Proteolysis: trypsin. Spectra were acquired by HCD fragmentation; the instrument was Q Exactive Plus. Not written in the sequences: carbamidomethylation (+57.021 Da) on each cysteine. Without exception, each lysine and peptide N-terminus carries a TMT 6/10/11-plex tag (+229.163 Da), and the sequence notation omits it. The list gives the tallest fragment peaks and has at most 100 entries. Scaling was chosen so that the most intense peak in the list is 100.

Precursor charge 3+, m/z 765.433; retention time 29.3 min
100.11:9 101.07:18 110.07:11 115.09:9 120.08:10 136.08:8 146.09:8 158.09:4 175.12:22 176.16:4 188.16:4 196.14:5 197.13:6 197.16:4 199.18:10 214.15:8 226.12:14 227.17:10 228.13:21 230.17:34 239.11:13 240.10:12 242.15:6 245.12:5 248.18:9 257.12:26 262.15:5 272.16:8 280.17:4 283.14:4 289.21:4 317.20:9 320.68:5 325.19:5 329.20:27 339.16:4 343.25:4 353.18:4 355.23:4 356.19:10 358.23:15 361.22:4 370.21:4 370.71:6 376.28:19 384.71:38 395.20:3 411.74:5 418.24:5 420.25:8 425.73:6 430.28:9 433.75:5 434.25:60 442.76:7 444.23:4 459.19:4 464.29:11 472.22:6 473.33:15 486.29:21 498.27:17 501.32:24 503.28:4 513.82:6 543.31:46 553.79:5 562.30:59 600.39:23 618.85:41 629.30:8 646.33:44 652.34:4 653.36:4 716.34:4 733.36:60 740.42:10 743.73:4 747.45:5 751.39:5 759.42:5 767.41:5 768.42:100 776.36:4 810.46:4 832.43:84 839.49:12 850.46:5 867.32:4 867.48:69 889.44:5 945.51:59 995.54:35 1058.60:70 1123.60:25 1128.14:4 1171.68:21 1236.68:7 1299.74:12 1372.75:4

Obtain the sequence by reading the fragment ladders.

Precursor record: m/z 765.433 | charge 3+ | neutral mass 2293.277 Da.

The y series is read from the C-terminus and starts from water plus a proton (19.018):
y1 175.12: +156.10 = R
y2 262.15: +87.03 = S
y3 361.22: +99.07 = V
y4 418.24: +57.02 = G
y6 646.33: +228.09 = tentatively M + P, or N + N, order unknown
y7 733.36: +87.03 = S
y8 832.43: +99.07 = V
y9 945.51: +113.08 = L/I
y10 1058.60: +113.09 = L/I
y11 1171.68: +113.08 = L/I
y12 1299.74: +128.06 = Q
Interval from the last y ion to the full peptide (MH+): 994.54 = a gap, not read here

Here is the b series, read from the N-terminus and starting from a proton (1.007):
b1 358.23: +357.22 = Q with the terminal +229.16
b2 486.29: +128.06 = Q
b3 543.31: +57.02 = G
b5 768.42: +225.11 = tentatively P + Q, order unknown
b6 867.48: +99.06 = V
b7 995.54: +128.06 = Q
b8 1123.60: +128.06 = Q
b9 1236.68: +113.08 = L/I

These singly charged ions give only part of the sequence: QQG[gap 225.11]VQQLLLVS[gap 228.09]GVSR. Read L as L or I.

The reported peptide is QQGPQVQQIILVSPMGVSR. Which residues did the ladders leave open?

PQ accounts for the 225.11 gap (calc. 225.111).
PM accounts for the 228.09 gap (calc. 228.093).
Peptide mass: 2293.278 Da (calculated).

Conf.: 99%
Assignments: 768.42 (b5+); 832.43 (y8+); 1058.60 (y10+); 867.48 (b6+); 733.36 (y7+); 945.51 (y9+); 543.31 (b3+); 646.33 (y6+); 995.54 (b7+); 230.17 (tag ion); 257.12 (internal QQ); 1123.60 (b8+); 175.12 (y1+); 486.29 (b2+); 1171.68 (y11+); 228.13 (internal QV); 101.07 (imm(Q)); 358.23 (b1+); 226.12 (internal PQ); 839.49 (a6+); 1299.74 (y12+); 356.19 (internal QVQ); 227.17 (internal II); 199.18 (internal II-CO); 214.15 (internal QI-CO); 629.30 (y6-NH3+); 1236.68 (b9+); 472.22 (internal PMGVS); 242.15 (internal QI); 850.46 (b6-NH3+); 759.42 (precursor-H2O+++); 418.24 (y4+); 751.39 (b5-NH3+); 262.15 (y2+); 245.12 (y2-NH3+); 325.19 (internal PQV); 370.21 (internal QQI); 283.14 (internal QGP); 158.09 (y1-NH3+); 361.22 (y3+); 716.34 (y7-NH3+); 355.23 (internal QII)